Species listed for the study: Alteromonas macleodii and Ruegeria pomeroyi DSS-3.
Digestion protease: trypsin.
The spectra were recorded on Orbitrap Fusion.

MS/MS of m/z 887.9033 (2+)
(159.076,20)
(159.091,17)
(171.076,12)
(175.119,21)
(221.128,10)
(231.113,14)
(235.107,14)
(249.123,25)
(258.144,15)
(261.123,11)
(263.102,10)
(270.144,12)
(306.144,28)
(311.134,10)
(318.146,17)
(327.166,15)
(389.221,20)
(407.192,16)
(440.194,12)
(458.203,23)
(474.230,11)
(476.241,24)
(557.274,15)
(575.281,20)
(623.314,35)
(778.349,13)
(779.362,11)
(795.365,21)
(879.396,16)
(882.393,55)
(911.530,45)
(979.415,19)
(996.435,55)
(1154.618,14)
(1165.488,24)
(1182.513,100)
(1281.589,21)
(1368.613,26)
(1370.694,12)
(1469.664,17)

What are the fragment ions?
y4 = 476.241, y5 +F = 623.314, y7 +GD = 795.365, y8 +S = 882.393, y9 +N = 996.435, y10 +W = 1182.513, y11 +V = 1281.589, y12 +S = 1368.613, y13 +T = 1469.664, b2 +SA = 159.076, b3 +F = 306.144, b4 +T = 407.192, y2-NH3 = 258.144, y9-NH3 = 979.415, y10-NH3 = 1165.488, b6-H2O = 575.281, prec-NH3²⁺ = 879.396, internal-FT-CO = 221.128, internal-FT-H2O = 231.113, internal-FS = 235.107, internal-FT = 249.123, internal-DF = 263.102, imm. W = 159.091

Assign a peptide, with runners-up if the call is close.
SAFTSVWNSGDFSNQK [0.99]

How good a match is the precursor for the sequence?
m/z (calc) = 887.9052; error = -2.1 ppm.